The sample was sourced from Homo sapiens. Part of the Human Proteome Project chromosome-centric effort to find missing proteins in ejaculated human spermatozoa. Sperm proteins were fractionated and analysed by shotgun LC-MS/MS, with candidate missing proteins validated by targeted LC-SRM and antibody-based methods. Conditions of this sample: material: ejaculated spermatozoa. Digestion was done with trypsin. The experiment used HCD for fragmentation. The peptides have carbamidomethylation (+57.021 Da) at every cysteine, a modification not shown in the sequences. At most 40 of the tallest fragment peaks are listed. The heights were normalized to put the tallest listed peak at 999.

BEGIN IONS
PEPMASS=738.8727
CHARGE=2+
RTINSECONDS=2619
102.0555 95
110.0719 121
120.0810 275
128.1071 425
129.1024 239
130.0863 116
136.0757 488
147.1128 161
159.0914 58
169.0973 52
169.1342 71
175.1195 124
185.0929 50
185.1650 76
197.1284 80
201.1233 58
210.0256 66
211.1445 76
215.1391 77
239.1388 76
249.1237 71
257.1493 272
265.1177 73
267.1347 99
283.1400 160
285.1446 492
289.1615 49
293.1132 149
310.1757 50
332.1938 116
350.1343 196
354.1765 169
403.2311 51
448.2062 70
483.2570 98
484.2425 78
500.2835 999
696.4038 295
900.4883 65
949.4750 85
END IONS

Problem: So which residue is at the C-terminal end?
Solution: It is lysine (K).

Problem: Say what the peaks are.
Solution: 102.0555: immonium E; 120.0810: immonium F; 128.1071: a1; 129.1024: y1-H2O; 130.0863: y1-NH3; 136.0757: immonium Y; 147.1128: y1; 169.0973: int. PA; 169.1342: int. PV-CO; 197.1284: int. PV; 201.1233: y2-NH3; 257.1493: a2; 265.1177: int. EY-CO; 267.1347: b2-H2O; 283.1400: int. PAN; 285.1446: b2; 293.1132: int. EY; 332.1938: y3; 350.1343: int. YEG; 354.1765: int. PANA; 403.2311: y4; 448.2062: b3; 483.2570: y5-NH3; 500.2835: y5; 696.4038: y7; 900.4883: y9

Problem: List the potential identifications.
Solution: (+42.01)-LEYEGFPVPANAK
Probability correct: 99%